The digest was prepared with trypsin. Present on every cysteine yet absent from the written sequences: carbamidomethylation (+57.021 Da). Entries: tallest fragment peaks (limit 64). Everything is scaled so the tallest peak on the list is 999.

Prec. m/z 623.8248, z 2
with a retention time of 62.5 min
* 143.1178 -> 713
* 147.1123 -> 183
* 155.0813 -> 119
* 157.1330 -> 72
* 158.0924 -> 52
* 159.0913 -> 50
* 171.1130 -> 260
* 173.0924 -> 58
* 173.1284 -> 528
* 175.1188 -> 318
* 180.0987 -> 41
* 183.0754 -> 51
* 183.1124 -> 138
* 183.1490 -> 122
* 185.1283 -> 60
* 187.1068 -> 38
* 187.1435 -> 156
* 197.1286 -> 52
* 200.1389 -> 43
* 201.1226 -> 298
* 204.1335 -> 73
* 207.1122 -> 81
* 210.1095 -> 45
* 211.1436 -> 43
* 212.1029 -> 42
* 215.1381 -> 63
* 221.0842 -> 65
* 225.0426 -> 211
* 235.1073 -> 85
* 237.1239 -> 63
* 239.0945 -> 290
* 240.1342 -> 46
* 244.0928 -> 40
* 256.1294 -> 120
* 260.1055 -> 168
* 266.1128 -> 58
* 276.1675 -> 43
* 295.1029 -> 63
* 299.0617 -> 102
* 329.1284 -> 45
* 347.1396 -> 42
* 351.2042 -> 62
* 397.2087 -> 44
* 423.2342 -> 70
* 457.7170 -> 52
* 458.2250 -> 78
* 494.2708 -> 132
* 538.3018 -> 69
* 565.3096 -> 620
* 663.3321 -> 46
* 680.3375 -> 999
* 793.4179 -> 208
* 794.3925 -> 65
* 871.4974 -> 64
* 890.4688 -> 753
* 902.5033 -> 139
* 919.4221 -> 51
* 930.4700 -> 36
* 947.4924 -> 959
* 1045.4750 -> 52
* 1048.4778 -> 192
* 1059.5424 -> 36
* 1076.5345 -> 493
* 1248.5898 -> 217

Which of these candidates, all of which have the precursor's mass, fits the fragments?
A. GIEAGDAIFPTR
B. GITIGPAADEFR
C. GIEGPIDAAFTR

The answer is GIEGPIDAAFTR, option C. Matched b and y ions stand at 5 for A, 3 for B and 12 for C.

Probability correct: 99%
Assignments: 143.1178 is a2, 155.0813 is int(GP), 158.0924 is y1-NH3, 171.1130 is b2, 175.1188 is y1, 183.1490 is int(PI-CO), 211.1436 is int(PI), 276.1675 is y2, 397.2087 is y7++, 423.2342 is y3, 494.2708 is y4, 565.3096 is y5, 680.3375 is y6, 793.4179 is y7, 890.4688 is y8, 930.4700 is y9-NH3, 947.4924 is y9, 1076.5345 is y10